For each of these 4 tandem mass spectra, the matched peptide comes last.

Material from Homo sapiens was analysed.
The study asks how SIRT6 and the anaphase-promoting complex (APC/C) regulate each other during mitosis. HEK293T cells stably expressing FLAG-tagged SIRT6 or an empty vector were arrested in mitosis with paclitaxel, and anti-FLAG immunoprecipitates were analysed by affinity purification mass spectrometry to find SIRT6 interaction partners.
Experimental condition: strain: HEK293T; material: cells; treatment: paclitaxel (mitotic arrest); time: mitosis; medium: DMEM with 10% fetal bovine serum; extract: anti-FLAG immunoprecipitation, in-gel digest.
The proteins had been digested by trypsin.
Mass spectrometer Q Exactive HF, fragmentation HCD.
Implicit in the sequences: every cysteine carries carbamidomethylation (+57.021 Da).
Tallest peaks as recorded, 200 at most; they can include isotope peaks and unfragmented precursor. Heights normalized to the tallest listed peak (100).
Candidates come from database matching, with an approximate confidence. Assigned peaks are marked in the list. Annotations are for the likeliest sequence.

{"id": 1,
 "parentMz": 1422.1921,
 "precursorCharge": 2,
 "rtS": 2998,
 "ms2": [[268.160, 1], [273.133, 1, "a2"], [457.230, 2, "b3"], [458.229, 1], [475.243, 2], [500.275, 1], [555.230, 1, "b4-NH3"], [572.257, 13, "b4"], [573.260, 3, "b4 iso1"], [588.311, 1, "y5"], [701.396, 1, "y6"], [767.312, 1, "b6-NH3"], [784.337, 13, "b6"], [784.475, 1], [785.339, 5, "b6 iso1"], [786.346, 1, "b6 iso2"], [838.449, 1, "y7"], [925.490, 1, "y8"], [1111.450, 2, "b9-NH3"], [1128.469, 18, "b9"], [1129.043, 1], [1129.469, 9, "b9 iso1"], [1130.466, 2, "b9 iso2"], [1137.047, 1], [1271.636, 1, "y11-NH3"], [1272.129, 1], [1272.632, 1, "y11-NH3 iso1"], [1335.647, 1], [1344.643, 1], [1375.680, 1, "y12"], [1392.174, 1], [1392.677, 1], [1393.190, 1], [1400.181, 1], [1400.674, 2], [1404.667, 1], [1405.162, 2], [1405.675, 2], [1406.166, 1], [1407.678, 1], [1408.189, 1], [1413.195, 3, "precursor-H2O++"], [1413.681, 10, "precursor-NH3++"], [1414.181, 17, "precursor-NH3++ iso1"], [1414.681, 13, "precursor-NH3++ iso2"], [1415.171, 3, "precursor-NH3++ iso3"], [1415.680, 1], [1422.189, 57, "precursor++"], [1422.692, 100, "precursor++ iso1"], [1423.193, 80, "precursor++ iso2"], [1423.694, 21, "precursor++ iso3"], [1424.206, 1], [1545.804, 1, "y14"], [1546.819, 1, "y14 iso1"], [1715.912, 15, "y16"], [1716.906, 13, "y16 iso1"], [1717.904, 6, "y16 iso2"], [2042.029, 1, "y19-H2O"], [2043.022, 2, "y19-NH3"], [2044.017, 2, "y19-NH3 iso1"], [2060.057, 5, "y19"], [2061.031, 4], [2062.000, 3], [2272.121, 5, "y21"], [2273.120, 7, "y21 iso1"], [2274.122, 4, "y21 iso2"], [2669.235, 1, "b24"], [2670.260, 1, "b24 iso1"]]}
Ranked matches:
* NWRDPDQTDGLGLSYLSSHIANVER | 90%

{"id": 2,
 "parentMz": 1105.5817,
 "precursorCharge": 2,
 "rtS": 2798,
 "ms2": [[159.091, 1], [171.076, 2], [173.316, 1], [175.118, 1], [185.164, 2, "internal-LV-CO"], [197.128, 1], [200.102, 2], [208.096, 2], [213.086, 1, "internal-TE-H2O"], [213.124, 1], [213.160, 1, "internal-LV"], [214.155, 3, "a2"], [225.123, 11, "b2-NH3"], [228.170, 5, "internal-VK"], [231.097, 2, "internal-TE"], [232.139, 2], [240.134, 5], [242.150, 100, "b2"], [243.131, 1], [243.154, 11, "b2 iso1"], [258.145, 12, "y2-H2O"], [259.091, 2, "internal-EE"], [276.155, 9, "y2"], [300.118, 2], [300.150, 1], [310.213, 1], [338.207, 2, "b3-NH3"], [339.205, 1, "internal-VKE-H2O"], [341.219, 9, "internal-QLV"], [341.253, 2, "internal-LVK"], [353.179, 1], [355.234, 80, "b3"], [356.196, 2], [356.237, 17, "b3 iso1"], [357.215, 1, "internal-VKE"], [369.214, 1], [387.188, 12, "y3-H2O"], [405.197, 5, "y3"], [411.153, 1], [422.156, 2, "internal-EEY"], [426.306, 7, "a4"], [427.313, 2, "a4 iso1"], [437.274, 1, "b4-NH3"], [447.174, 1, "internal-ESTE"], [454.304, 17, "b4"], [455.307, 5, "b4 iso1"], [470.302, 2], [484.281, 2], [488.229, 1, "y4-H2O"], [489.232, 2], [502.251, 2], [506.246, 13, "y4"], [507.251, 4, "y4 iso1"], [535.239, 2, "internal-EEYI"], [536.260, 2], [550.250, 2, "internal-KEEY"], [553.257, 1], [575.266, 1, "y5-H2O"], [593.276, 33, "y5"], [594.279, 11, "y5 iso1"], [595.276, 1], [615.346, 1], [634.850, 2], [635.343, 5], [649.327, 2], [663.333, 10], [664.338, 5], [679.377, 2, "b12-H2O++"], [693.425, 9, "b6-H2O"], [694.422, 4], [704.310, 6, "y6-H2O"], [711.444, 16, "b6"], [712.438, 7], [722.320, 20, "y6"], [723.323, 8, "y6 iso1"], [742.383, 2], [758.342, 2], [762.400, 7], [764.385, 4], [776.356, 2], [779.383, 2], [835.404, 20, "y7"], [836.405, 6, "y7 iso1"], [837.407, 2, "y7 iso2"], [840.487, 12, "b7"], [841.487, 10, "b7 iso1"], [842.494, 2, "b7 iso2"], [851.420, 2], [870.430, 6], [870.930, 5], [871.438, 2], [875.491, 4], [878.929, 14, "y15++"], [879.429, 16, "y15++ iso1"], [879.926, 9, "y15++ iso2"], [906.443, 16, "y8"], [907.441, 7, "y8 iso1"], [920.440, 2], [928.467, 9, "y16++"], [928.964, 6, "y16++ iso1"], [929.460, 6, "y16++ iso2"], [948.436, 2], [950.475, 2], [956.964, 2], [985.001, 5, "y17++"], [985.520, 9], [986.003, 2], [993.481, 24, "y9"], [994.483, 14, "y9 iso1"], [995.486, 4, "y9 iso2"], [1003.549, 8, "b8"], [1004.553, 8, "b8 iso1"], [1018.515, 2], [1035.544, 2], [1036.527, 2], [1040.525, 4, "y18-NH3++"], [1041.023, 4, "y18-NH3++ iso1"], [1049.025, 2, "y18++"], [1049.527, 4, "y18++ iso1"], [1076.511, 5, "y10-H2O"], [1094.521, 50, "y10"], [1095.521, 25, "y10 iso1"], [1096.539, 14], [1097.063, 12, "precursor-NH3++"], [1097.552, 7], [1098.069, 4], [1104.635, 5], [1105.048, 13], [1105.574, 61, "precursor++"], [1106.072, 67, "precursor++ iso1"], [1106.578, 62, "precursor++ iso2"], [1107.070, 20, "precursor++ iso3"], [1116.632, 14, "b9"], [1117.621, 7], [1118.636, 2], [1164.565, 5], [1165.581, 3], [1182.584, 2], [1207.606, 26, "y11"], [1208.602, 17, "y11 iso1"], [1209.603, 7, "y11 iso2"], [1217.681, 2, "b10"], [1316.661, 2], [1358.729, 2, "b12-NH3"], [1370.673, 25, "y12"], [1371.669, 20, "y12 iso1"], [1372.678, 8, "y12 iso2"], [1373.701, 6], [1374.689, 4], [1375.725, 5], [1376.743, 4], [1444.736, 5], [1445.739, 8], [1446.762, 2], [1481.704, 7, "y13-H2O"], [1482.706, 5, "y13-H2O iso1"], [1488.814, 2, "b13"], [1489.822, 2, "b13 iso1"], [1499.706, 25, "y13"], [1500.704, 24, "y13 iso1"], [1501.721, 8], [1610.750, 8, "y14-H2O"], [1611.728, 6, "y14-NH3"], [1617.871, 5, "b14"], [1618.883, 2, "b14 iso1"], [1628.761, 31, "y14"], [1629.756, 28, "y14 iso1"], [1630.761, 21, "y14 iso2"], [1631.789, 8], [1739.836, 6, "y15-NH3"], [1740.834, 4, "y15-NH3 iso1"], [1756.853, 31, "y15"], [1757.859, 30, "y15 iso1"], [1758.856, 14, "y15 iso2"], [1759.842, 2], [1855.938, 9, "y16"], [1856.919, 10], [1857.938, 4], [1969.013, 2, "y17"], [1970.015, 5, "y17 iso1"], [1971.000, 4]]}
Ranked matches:
* LQLVKEEYITSALESTEEK | 99%

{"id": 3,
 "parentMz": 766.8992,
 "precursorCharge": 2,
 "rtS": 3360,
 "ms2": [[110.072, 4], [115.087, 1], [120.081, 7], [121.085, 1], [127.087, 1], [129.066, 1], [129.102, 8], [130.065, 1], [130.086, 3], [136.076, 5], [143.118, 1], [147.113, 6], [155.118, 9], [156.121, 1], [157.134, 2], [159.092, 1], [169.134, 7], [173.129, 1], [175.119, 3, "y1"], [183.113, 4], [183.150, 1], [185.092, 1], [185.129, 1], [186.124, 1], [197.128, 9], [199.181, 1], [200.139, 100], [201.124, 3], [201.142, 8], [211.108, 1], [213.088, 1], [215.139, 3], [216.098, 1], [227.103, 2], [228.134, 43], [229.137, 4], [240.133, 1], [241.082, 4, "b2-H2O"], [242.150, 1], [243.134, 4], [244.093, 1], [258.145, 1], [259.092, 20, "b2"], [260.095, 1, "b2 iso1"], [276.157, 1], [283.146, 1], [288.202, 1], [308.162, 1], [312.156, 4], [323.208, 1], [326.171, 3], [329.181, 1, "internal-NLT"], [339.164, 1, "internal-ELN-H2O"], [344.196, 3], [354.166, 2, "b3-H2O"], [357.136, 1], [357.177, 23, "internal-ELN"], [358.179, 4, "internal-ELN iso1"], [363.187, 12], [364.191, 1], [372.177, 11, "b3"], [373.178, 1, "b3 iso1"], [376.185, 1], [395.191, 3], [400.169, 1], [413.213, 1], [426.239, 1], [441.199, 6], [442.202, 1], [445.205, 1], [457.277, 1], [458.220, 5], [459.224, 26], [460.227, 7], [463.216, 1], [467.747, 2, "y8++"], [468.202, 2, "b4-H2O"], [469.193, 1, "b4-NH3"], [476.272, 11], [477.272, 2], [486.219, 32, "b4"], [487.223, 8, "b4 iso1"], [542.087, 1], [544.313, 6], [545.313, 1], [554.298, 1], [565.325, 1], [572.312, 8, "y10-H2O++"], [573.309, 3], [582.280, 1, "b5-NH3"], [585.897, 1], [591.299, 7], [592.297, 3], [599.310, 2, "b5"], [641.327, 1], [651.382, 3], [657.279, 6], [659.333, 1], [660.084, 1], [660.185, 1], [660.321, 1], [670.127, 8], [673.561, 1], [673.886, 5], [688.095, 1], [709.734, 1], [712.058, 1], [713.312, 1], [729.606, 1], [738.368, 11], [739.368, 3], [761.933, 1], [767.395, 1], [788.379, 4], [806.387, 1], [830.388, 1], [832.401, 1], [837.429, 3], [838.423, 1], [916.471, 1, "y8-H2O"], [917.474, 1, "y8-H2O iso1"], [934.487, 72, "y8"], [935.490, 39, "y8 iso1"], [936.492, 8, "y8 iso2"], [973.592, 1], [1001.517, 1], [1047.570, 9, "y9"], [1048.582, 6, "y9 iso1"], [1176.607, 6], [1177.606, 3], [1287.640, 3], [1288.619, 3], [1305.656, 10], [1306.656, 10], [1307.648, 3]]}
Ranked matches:
* EELNLTANRLM(ox)GR | 90%

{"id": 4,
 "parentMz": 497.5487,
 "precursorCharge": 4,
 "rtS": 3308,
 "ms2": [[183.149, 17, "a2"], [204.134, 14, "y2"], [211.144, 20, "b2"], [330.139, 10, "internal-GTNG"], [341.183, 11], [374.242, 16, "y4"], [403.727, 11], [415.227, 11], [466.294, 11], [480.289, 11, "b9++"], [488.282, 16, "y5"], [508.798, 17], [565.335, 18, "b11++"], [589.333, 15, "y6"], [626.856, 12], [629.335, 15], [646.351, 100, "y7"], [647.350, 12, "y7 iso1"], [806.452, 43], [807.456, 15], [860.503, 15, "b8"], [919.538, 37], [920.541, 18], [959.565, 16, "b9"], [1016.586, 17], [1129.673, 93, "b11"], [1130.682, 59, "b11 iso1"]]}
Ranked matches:
* LPIPRPGEVLGLVGTNGIGK | 90%